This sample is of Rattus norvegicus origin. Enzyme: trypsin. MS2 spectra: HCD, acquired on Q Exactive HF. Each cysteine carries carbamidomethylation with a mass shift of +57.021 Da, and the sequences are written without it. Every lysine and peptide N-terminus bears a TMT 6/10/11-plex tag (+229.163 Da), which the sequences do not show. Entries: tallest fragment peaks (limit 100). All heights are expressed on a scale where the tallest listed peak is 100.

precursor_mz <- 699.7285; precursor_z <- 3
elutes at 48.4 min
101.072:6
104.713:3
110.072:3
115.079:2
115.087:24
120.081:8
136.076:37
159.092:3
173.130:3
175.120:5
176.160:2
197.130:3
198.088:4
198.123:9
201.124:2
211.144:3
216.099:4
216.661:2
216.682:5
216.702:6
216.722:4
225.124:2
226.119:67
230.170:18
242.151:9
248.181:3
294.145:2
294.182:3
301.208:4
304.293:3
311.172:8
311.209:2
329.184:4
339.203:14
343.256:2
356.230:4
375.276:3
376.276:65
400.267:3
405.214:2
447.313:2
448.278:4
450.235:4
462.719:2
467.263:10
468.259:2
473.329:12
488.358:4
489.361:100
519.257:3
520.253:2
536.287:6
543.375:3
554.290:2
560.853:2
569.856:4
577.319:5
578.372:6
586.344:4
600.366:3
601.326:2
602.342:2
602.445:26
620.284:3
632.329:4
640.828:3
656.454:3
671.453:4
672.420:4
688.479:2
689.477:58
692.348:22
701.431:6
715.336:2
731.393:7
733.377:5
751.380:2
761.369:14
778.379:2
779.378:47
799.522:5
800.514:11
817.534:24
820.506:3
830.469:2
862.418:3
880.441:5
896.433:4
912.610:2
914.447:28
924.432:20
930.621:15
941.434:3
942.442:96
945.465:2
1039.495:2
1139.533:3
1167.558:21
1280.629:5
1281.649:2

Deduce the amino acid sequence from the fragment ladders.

Precursor m/z = 699.7285, charge = 3+, neutral mass = 2096.164 Da.

y-ion ladder, read starting at the C-terminus, from H2O plus a proton (19.018):
y1 376.276: +357.258 = K(+229.16)
y2 489.361: +113.085 = L/I
y3 602.445: +113.084 = L/I
y4 689.477: +87.032 = S
y5 817.534: +128.057 = Q
y6 930.621: +113.087 = L/I
Whole peptide (MH+) minus the last y ion: 1166.55 = a stretch of undetermined residues

With a proton (1.007) as the starting point, the b ladder from the N-terminus reads:
b1 301.208: +300.201 = A with the terminal +229.16
b2 448.278: +147.070 = F
b3 577.319: +129.041 = E
b4 692.348: +115.029 = D
b5 779.378: +87.030 = S
b6 942.442: +163.064 = Y
b7 1039.495: +97.053 = P
b8 1167.558: +128.063 = Q
b9 1280.629: +113.071 = L/I

The peptide AFEDSYPQLQSIIK is the match, with a theoretical mass of 2096.156 Da. The masses do not tell L from I, so that choice is not read from the ladders.

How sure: 0.99
Peak labels: 101.072 is immonium Q | 120.081 is immonium F | 136.076 is immonium Y | 173.130 is internal-SI-CO | 198.088 is internal-QS-H2O | 198.123 is internal-PQ-CO | 201.124 is internal-SI | 216.099 is internal-QS | 226.119 is internal-PQ | 230.170 is intact tag | 242.151 is internal-QL | 301.208 is b1 | 311.172 is internal-LQS-H2O | 329.184 is internal-LQS | 339.203 is internal-PQL | 376.276 is y1 | 400.267 is y5-H2O^2 | 448.278 is b2 | 467.263 is internal-PQLQ | 489.361 is y2 | 569.856 is y8-NH3^2 | 577.319 is b3 | 578.372 is y8^2 | 602.445 is y3 | 689.477 is y4 | 692.348 is b4 | 751.380 is a5 | 761.369 is b5-H2O | 779.378 is b5 | 799.522 is y5-H2O | 800.514 is y5-NH3 | 817.534 is y5 | 912.610 is y6-H2O | 914.447 is a6 | 924.432 is b6-H2O | 930.621 is y6 | 942.442 is b6 | 1039.495 is b7 | 1167.558 is b8 | 1280.629 is b9